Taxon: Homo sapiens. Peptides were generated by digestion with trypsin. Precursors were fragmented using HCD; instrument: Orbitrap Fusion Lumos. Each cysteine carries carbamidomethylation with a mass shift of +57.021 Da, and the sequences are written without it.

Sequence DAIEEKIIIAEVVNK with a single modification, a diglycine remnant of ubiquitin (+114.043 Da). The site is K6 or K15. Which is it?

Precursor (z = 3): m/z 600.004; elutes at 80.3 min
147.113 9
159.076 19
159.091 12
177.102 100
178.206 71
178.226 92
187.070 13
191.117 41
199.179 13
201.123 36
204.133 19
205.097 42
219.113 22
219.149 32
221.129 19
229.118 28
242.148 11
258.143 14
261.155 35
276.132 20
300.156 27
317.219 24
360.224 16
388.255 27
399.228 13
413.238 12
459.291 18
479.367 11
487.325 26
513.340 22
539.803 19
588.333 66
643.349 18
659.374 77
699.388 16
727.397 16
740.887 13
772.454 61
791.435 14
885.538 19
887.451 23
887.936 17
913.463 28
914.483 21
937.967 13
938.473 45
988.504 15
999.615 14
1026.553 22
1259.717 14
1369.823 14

K6, not K15, is consistent with y5 at 588.333, y6 at 659.374 and y7 at 772.454. The modification is placed on K6, which gives DAIEEK(+114.04)IIIAEVVNK.

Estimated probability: 99%
Assignments: y1 (147.113) | a2 (159.076) | b2 (187.070) | y2 (261.155) | b3 (300.156) | y3 (360.224) | internal IAEV (413.238) | y4 (459.291) | y5 (588.333) | y6 (659.374) | y7 (772.454) | y8 (885.538) | b7 (913.463) | b8 (1026.553) | y11 (1369.823)